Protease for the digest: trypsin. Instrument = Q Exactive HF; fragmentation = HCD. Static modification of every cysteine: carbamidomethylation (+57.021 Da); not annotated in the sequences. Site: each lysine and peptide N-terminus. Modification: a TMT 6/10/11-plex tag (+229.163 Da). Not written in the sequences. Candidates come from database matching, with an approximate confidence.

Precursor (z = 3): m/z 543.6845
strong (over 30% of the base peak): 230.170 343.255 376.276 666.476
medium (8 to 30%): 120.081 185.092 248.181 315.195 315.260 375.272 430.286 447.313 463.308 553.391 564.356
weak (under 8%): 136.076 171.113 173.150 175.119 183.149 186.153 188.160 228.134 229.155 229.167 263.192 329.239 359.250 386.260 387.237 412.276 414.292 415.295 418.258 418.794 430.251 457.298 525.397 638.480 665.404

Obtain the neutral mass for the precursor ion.
Taking the proton mass 1.00728 off the m/z and then multiplying by 3 gives 1628.032 Da.

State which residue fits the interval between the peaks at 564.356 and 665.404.
Here the gap is 101.048, a match for threonine (T) with its residue mass of 101.048.

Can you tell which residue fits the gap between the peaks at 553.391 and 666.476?
The spacing of 113.085 matches leucine or isoleucine (L/I), whose residue mass is 113.084.

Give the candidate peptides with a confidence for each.
* IPLLIGGATTSK 99%

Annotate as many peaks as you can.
{"171.11": "int IG", "228.13": "int IGG", "230.17": "intact tag", "315.26": "a1", "343.26": "b1", "359.25": "y1-NH3", "376.28": "y1", "463.31": "y2", "525.40": "a3", "553.39": "b3", "564.36": "y3", "638.48": "a4", "665.40": "y4", "666.48": "b4"}

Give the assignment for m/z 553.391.
m/z 553.391 is identified as b3, representing the first 3 residues (IPL), charge 1+.